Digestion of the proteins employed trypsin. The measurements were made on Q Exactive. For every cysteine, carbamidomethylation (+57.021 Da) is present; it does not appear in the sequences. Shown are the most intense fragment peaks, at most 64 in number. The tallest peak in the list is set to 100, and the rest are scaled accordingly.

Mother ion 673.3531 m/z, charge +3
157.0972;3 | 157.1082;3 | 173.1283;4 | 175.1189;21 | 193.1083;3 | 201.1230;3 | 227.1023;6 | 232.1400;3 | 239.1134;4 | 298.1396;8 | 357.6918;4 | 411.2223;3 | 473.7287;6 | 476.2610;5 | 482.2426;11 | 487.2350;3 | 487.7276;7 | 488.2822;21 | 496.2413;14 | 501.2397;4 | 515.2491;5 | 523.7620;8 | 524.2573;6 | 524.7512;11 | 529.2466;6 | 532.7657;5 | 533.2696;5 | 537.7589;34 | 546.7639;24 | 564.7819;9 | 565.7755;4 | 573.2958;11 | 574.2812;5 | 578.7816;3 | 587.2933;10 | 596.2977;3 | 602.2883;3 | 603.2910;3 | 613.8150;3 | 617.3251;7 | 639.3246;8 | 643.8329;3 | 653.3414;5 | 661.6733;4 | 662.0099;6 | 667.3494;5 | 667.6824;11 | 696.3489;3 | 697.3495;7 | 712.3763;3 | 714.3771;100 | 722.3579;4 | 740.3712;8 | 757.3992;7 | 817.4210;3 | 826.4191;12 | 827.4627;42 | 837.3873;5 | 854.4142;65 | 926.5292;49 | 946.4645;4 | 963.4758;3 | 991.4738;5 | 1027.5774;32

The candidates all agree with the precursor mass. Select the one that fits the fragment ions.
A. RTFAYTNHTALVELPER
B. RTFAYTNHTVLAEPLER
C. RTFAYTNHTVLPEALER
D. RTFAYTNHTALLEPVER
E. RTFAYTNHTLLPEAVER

Best fit: C

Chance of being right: 99%
Peak identities:
- 157.1082: y_1-H2O
- 173.1283: int. TV-CO
- 175.1189: y_1
- 201.1230: int. TV
- 227.1023: int. PE
- 239.1134: int. HT
- 298.1396: int. PEA
- 357.6918: y_6 2+
- 411.2223: int. LPEA
- 476.2610: b_4
- 487.2350: b_8-H2O 2+
- 487.7276: b_8-NH3 2+
- 488.2822: y_4
- 496.2413: b_8 2+
- 537.7589: b_9-H2O 2+
- 546.7639: b_9 2+
- 587.2933: b_10-H2O 2+
- 596.2977: b_10 2+
- 617.3251: y_5
- 639.3246: b_5
- 643.8329: b_11-H2O 2+
- 667.3494: prec-H2O 3+
- 667.6824: prec-NH3 3+
- 697.3495: y_6-NH3
- 712.3763: a_6
- 714.3771: y_6
- 722.3579: b_6-H2O
- 740.3712: b_6
- 826.4191: a_7
- 827.4627: y_7
- 837.3873: b_7-NH3
- 854.4142: b_7
- 926.5292: y_8
- 963.4758: a_8
- 991.4738: b_8
- 1027.5774: y_9